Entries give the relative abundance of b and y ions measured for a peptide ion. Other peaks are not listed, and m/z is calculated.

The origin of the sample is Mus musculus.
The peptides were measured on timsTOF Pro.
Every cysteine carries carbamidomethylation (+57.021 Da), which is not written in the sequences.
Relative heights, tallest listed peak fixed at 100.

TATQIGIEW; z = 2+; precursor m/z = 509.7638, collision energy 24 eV
334.140	66	y(2)+
402.198	36	b(4)+
504.245	38	y(4)+
515.282	19	b(5)+
572.304	45	b(6)+
617.329	86	y(5)+
685.388	100	b(7)+
745.388	53	y(6)+
814.430	65	b(8)+

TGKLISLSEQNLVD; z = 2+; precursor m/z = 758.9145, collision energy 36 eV
400.255	28	b(4)+
513.340	60	b(5)+
600.372	46	b(6)+
713.456	58	b(7)+
800.488	72	b(8)+
804.373	55	y(7)+
929.530	95	b(9)+
1057.589	100	b(10)+

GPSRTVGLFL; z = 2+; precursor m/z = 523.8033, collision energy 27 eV
398.215	50	b(4)+
449.276	36	y(4)+
499.262	44	b(5)+
598.331	31	b(6)+
649.392	23	y(6)+
655.352	36	b(7)+
768.436	100	b(8)+
892.525	51	y(8)+
915.505	54	b(9)+

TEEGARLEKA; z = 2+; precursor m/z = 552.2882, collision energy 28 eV
644.300	45	b(6)+
687.415	14	y(6)+
744.436	100	y(7)+
757.384	74	b(7)+
873.479	45	y(8)+
886.427	51	b(8)+
1002.521	29	y(9)+

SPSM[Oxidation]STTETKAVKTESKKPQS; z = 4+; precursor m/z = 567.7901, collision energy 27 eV
331.161	100	y(3)+
419.159	47	b(4)+
452.740	35	y(8)++
459.256	33	y(4)+
506.192	32	b(5)+
516.788	69	y(9)++
569.258	63	b(11)++
601.841	36	y(11)++
674.383	63	y(6)+
682.840	46	b(13)++
708.287	32	b(7)+
716.412	54	y(13)++
733.364	16	b(14)++
780.933	48	y(14)++
797.885	48	b(15)++
831.457	50	y(15)++
837.329	23	b(8)+
925.497	71	y(17)++
1066.472	48	b(10)+

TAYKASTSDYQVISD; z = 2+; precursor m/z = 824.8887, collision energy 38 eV
334.161	100	y(3)+
336.155	56	b(3)+
433.229	81	y(4)+
464.250	66	b(4)+
535.287	45	b(5)+
561.288	69	y(5)+
622.320	42	b(6)+
723.367	84	b(7)+
724.351	19	y(6)+
810.399	62	b(8)+
839.378	36	y(7)+
925.426	99	b(9)+
926.410	44	y(8)+
1027.458	19	y(9)+
1088.490	55	b(10)+

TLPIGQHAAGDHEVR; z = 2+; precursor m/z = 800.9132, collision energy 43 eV
540.289	43	y(4)+
655.316	14	y(5)+
712.337	21	y(6)+
747.415	47	b(7)+
783.374	45	y(7)+
818.452	11	b(8)+
854.411	100	y(8)+
946.510	10	b(10)+
991.470	53	y(9)+
1061.537	34	b(11)+